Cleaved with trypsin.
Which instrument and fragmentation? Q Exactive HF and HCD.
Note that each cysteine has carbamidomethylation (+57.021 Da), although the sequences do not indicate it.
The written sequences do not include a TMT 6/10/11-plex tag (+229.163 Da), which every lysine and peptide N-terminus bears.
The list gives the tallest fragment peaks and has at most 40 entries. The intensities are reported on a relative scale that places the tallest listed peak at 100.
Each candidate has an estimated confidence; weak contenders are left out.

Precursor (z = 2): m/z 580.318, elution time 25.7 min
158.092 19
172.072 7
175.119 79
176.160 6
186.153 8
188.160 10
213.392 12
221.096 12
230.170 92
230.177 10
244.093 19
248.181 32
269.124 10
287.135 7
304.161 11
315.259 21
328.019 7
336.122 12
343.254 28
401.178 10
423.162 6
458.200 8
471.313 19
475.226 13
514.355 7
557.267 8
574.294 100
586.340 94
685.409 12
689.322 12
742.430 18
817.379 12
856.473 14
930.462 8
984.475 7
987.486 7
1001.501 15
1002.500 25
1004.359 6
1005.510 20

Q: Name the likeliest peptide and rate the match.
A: LQDVGNER [99%]

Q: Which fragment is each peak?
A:
158.092: y1-NH3
172.072: int. GN
175.119: y1
230.170: intact tag
244.093: int. QD
287.135: y2-NH3
304.161: y2
315.259: a1
343.254: b1
401.178: y3-NH3
458.200: y4-NH3
471.313: b2
475.226: y4
557.267: y5-NH3
574.294: y5
586.340: b3
685.409: b4
689.322: y6
742.430: b5
817.379: y7
856.473: b6